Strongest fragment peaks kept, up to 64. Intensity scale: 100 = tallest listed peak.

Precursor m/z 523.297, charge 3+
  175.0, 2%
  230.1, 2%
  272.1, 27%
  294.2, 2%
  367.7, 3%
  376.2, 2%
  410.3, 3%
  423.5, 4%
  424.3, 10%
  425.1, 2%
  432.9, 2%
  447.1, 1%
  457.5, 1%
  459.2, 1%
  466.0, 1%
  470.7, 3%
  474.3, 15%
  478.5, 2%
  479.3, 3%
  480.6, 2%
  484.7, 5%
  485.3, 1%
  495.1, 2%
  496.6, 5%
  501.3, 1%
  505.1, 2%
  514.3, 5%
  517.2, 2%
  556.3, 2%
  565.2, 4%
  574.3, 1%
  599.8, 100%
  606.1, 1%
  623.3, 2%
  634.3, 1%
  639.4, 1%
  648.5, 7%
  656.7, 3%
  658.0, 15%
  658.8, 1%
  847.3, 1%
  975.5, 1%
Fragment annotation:
y1	175.0
y2	272.1
b2 2+	367.7
b3 2+	424.3
b6 2+	565.2
y6-H3PO4	623.3
b7-H3PO4 2+	599.8
b8-H3PO4 2+	648.5
Candidate: (+229.16)-K(+229.16)FLQPGS(+79.97)PR, probability 99%
Mods: a TMT 6/10/11-plex tag on the N-terminus, a TMT 6/10/11-plex tag on K1 and phosphorylation on S7
Monoisotopic mass: 1566.8689 Da
Cleavages seen: 5 of 8
Neutral mass: 1566.869 Da

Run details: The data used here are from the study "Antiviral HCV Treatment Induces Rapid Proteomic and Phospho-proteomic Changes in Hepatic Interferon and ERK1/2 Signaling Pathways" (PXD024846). The sample material stems from Homo sapiens. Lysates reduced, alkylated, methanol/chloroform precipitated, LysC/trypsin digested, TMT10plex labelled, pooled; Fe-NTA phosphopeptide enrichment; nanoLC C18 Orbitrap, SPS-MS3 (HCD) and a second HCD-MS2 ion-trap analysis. Sample conditions: material: liver biopsy; clinical group: chronic hepatitis C virus infection; treatment: before and after direct-acting antiviral therapy mixed in TMT plex. MS instrument: Orbitrap Fusion. MS2 resolution: low (0.5 m/z tolerance).